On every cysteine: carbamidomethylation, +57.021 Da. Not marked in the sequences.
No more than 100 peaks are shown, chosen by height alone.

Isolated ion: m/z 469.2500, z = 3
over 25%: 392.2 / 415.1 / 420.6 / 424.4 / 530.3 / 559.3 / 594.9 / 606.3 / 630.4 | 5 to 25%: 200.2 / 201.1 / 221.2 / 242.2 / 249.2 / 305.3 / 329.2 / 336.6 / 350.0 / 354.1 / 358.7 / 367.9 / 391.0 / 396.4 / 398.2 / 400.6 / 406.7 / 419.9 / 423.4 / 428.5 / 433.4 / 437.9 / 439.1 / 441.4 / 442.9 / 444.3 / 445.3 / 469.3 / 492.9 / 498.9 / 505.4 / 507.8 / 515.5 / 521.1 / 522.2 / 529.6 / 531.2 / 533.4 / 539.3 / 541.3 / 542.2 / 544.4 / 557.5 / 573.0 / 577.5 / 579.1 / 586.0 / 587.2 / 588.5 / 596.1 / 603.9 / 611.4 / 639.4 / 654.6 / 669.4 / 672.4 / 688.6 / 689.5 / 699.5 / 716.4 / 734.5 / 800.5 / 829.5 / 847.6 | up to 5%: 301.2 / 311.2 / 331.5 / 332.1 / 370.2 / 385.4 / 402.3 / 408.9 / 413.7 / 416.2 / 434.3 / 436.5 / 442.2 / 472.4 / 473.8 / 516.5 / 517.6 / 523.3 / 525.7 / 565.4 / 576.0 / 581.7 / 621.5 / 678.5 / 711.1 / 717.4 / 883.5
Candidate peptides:
1. GAAEMVLQTISASK (0.99)
Modified residues: none
Mass error: -0.1 ppm
Intensity explained: 44%
Source protein: Ryanodine receptor 2 (Ryr2, E9Q401)
Location: 3734-3747
Taxon: Mus musculus
Measured neutral mass: 1404.728 Da
Order taken from the database: G1-A2, A12-S13
Interpreted peaks: 305.3 (y3 +ASK), 392.2 (y4 +S), 505.4 (y5 +I), 606.3 (y6 +T), 734.5 (y7 +Q), 367.9 (y7++), 847.6 (y8 +L), 424.4 (y8++), 473.8 (y9++ +V), 539.3 (y10++ +M), 603.9 (y11++ +E), 639.4 (y12++ +A), 200.2 (b3 +GAA), 329.2 (b4 +E), 559.3 (b6 +MV), 672.4 (b7 +L), 336.6 (b7++), 800.5 (b8 +Q), 507.8 (b10++ +TI), 630.4 (b13++ +SAS), 358.7 (y7-H2O++), 829.5 (y8-H2O), 594.9 (y11-H2O++), 541.3 (b6-H2O)

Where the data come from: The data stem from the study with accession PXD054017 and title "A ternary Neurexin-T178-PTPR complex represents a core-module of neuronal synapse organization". The study covers Mus musculus and Rattus norvegicus. Sample details: material: brain membrane fraction; treatment: affinity purification with anti-GBRG2; method: Orbitrap Elite, CID top10. Digestion of the proteins employed trypsin. Expect fragment mass errors of up to 0.5 m/z.